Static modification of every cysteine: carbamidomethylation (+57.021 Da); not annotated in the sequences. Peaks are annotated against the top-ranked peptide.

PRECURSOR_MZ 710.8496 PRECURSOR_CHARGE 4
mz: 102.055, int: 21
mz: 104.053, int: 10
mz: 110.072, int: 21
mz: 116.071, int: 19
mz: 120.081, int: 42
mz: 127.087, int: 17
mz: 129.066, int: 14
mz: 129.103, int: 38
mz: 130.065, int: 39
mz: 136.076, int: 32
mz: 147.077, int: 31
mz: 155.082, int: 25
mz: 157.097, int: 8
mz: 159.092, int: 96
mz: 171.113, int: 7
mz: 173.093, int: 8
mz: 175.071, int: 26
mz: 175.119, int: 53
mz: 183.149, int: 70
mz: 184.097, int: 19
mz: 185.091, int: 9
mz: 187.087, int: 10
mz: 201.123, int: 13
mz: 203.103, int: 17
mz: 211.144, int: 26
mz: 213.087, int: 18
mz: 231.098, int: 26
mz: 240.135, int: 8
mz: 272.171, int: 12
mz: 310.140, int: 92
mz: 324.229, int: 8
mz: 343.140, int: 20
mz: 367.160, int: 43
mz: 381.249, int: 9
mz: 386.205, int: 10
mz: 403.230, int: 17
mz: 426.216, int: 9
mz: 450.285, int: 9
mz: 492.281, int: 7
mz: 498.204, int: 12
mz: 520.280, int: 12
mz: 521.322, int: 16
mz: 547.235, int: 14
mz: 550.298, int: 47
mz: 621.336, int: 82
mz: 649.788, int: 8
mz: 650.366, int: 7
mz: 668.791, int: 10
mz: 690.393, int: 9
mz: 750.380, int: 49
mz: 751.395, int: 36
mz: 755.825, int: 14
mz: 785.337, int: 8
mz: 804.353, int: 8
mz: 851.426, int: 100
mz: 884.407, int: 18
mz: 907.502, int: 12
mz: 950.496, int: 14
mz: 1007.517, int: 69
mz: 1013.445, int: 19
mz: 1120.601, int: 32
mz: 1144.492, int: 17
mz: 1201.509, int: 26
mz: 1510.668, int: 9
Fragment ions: 175.119 -> y1+ +R; 403.230 -> y2+ +K[+100.0160]; 550.298 -> y3+ +F; 621.336 -> y4+ +A; 750.380 -> y5+ +E; 851.426 -> y6+ +T; 426.216 -> y6++; 950.496 -> y7+ +V; 1007.517 -> y8+ +G; 1120.601 -> y9+ +L; 175.071 -> b2+ +SS; 547.235 -> b4+ +WW; 785.337 -> b6+ +TH; 884.407 -> b7+ +V; 1013.445 -> b8+ +E; 1144.492 -> b9+ +M; 1201.509 -> b10+ +G; 649.788 -> b11++ +P; 755.825 -> b13++ +PD; 804.353 -> b14++ +P; 386.205 -> y2-NH3+; 343.140 -> b3-H2O+; 147.077 -> a2+; 127.087 -> int(GP-CO); 129.103 -> int(GV-CO); 155.082 -> int(GP); 157.097 -> int(GV); 171.113 -> int(LG); 183.149 -> int(PI-CO); 185.091 -> int(PD-CO); 201.123 -> int(VT); 203.103 -> int(TE-CO); 211.144 -> int(PI); 213.087 -> int(PD); 231.098 -> int(TE); 310.140 -> int(PPD); 324.229 -> int(PIL); 367.160 -> int(GPPD); 381.249 -> int(PILG); 520.280 -> int(PPDPI); 102.055 -> immonium E; 104.053 -> immonium M; 110.072 -> immonium H; 120.081 -> immonium F; 159.092 -> immonium W
Likeliest peptide: SSWWTHVEMGPPDPILGVTEAFK[+100.0160]R (fairly confident)
Modified residues: succinylation on K23; Elemental formula: C130H190N32O38S; Theoretical neutral mass: 2839.3640 Da; Precursor mass error: +1.9 ppm; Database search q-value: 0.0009; Measured neutral mass: 2839.369 Da; Specificity: one end was not made by the enzyme; Order not shown by the fragments: T5-H6, P12-D13

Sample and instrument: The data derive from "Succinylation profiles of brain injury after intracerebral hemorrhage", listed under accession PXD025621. The sample was prepared from Mus musculus. Recorded for this sample: strain: C57BL/6; material: brain tissue; treatment: sham (saline injection); time: 3 days after surgery; extract: succinyllysine-enriched peptides. For digestion, trypsin was used. Instrument: Q Exactive HF, HCD.